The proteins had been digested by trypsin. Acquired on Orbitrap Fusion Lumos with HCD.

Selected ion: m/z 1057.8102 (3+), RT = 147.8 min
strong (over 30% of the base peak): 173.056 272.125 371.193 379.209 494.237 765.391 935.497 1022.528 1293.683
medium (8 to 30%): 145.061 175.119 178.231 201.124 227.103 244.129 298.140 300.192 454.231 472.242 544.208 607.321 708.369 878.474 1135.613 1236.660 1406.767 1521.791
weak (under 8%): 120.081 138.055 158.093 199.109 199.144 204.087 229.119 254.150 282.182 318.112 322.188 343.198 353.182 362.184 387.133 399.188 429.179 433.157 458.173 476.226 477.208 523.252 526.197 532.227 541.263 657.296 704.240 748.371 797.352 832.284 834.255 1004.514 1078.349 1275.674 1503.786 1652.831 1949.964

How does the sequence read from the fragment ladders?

For the precursor at m/z 1057.8102 in charge state 3+, the neutral mass is 3170.409 Da.

y series, C-terminal residue first, counted from water plus a proton (19.018):
y1 175.119: +156.101 = R
y2 322.188: +147.069 = F
y3 379.209: +57.021 = G
y4 494.237: +115.028 = D
y5 607.321: +113.084 = L/I
y6 708.369: +101.048 = T
y7 765.391: +57.022 = G
y8 878.474: +113.083 = L/I
y9 935.497: +57.023 = G
y10 1022.528: +87.031 = S
y11 1135.613: +113.085 = L/I
y12 1236.660: +101.047 = T
y13 1293.683: +57.023 = G
y14 1406.767: +113.084 = L/I
y15 1521.791: +115.024 = D
y16 1652.831: +131.040 = M
y? 1949.964: +297.133 = an unresolved gap
Remainder from the last y ion to MH+: 1221.45 = an unresolved gap

Take a proton (1.007) as the start and read the b series from the N-terminus:
b? 173.056: +172.049 = a gap that fits D + G (order open)
b? 272.125: +99.069 = V
b? 371.193: +99.068 = V
b? 472.242: +101.049 = T

Across the two ladders, b 472.242 to the complement of y 1949.964: 750.22 = an unresolved gap

Partial sequence: [172.049]VVT[750.22][297.133]MDLGTLSGLGTLDGFR. Each L may be isoleucine.

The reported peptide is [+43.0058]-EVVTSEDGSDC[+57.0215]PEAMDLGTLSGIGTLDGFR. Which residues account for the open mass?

[+43.0058]-E accounts for the 172.049 gap (calc. 172.048).
SEDGSDC[+57.0215] accounts for the 750.22 gap (calc. 750.213).
PEA accounts for the 297.133 gap (calc. 297.132).
Total: 3170.402 Da calculated, 3170.409 Da from the precursor.

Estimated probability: 90%
Ion assignments: y1 = 175.119, y2 = 322.188, y3 = 379.209, y4 = 494.237, y5 = 607.321, y6 = 708.369, y7 = 765.391, y8 = 878.474, y9 = 935.497, y10 = 1022.528, y11 = 1135.613, y12 = 1236.660, y13 = 1293.683, y14 = 1406.767, y15 = 1521.791, y16 = 1652.831, y19 = 1949.964, b1 = 173.056, b2 = 272.125, b3 = 371.193, b4 = 472.242, y1-17 = 158.093, y3-17 = 362.184, y4-18 = 476.226, y4-17 = 477.208, y7-17 = 748.371, y10-18 = 1004.514, y13-18 = 1275.674, y15-18 = 1503.786, b3-18 = 353.182, b4-18 = 454.231, b5-18 = 541.263, a1 = 145.061, a2 = 244.129, a3 = 343.198, int PE-28 = 199.109, int VV = 199.144, int VT = 201.124, int PE = 227.103, int DL = 229.119, int VVT-18 = 282.182, int PEA = 298.140, int VVT = 300.192, int AMD = 318.112, int C[+57.0215]PE = 387.133, int PEAM = 429.179, int TSED = 433.157, int C[+57.0215]PEA = 458.173, int PEAMD = 544.208, int PEAMDL = 657.296, F immonium = 120.081